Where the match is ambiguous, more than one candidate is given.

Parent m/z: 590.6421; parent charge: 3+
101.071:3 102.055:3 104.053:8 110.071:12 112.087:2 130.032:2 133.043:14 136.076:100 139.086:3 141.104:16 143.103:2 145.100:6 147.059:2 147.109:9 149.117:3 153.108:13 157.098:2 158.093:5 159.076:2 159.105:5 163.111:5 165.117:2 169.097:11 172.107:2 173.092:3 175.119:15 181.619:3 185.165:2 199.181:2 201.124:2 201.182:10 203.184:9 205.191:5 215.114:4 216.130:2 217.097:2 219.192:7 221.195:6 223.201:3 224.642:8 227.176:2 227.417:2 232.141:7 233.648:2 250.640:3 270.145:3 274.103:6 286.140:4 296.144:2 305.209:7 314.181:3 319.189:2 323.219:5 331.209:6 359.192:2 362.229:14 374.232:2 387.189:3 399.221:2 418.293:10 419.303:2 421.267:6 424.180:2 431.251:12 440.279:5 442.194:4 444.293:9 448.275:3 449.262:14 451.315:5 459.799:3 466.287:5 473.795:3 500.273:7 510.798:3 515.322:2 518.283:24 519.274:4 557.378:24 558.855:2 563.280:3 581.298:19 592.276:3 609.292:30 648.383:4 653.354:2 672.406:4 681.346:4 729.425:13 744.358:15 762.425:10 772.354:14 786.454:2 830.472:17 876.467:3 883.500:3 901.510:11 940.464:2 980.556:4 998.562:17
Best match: [iTRAQ8plex]-GSC[Carbamidomethyl]YPATGDLLVGR
Certainty: 99%
Formula: C69[13C]7H124N21[15N]O24S | Monoisotopic mass: 1768.9085 Da | Error: -2.3 ppm | Backbone bonds with an ion: 12 of 13 | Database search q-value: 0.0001 | Stretches of unproven order: G1-S2
Matched peaks:
112.087  R-NH3 immonium
133.043  C(cam) immonium
136.076  Y immonium
141.104  int PA-CO
157.098  int VG
158.093  y1-NH3
159.076  int TG
169.097  int PA
173.092  int AT
175.119  y1
199.181  int LL-CO
215.114  y2-NH3
227.176  int LL
232.141  y2
270.145  int PAT
274.103  int TGD
286.140  int GDL
314.181  y3-NH3
331.209  y3
387.189  int TGDL
399.221  int GDLL
421.267  a2
431.251  b2-H2O
442.194  int PATGD
444.293  y4
449.262  b2
557.378  y5
581.298  a3
609.292  b3
672.406  y6
729.425  y7
772.354  b4
830.472  y8
883.500  y9-H2O
901.510  y9
980.556  y10-H2O
998.562  y10

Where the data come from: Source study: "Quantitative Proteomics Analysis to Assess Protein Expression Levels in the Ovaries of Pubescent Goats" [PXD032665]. The sample was taken from Capra hircus. Protein cleavage by trypsin. Measured on Q Exactive HF.